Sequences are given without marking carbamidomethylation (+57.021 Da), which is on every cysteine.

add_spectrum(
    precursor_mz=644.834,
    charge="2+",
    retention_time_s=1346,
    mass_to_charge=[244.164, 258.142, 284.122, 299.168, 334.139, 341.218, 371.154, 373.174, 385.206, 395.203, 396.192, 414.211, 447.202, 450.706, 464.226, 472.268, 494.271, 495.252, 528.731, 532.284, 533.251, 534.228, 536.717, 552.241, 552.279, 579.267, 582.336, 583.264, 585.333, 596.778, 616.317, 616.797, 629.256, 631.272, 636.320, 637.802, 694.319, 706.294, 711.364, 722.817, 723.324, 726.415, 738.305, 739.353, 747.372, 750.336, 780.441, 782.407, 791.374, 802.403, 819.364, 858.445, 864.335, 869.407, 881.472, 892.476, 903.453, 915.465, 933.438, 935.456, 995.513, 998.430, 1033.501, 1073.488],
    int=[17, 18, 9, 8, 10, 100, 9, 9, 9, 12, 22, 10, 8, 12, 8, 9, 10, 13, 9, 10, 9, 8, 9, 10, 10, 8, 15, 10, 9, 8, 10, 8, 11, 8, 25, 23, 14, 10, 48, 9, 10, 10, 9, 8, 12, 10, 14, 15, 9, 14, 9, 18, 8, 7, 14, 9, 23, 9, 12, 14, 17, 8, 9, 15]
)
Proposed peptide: no confident match

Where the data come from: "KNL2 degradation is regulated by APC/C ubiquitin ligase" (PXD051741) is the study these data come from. The sample under study is from Arabidopsis thaliana. Sample details: extract: IgG bead affinity purification, in-gel tryptic digest. The proteins were cleaved with trypsin. The instrument in this experiment was maXis.